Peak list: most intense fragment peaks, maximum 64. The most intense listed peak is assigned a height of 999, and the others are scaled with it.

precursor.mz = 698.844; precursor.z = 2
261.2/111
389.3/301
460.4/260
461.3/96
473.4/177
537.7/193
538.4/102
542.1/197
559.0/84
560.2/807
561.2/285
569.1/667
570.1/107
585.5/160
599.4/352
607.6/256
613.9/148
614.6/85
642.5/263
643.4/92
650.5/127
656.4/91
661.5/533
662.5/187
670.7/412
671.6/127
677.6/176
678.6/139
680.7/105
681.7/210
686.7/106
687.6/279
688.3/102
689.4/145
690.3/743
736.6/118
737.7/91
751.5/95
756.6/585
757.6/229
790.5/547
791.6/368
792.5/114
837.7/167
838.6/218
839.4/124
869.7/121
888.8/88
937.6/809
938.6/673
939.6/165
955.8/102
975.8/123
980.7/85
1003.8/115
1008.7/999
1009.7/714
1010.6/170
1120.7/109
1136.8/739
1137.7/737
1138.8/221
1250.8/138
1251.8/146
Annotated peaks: y3+ +YYK = 473.4 | y4+ +S = 560.2 | y5+ +T = 661.5 | y6+ +E = 790.5 | y7+ +F = 937.6 | y8+ +A = 1008.7 | y9+ +Q = 1136.8 | y9++ = 569.1 | y10++ +F = 642.5 | b2+ +IF = 261.2 | b3+ +Q = 389.3 | b4+ +A = 460.4 | b5+ +F = 607.6 | b6+ +E = 736.6 | b7+ +T = 837.7 | b10+ +SYY = 1250.8 | parent-H2O++ = 690.3 | b4+ M+1 = 461.3 | y4+ M+1 = 561.2 | y5+ M+1 = 662.5 | y8+ M+1 = 1009.7
Top hit: IFQAFETSYYK [99%]
PTMs: none; Elemental formula: C68H93N13O19; Monoisotopic mass: 1395.6711 Da; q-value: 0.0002; Protein: ATP synthase delta chain, chloroplastic (SELMODRAFT_159770, D8SZW1); Position in protein: 152-162; Species: Selaginella moellendorffii

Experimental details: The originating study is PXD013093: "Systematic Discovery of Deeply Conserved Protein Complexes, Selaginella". Taxonomy: Selaginella moellendorffii. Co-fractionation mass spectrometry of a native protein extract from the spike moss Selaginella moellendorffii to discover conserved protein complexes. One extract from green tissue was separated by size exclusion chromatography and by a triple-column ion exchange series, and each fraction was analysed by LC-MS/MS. The protein sample was treated with trypsin for digestion. Mass spectrometer used: Orbitrap Fusion Lumos. The fragment scans are low resolution (about ±0.5 m/z).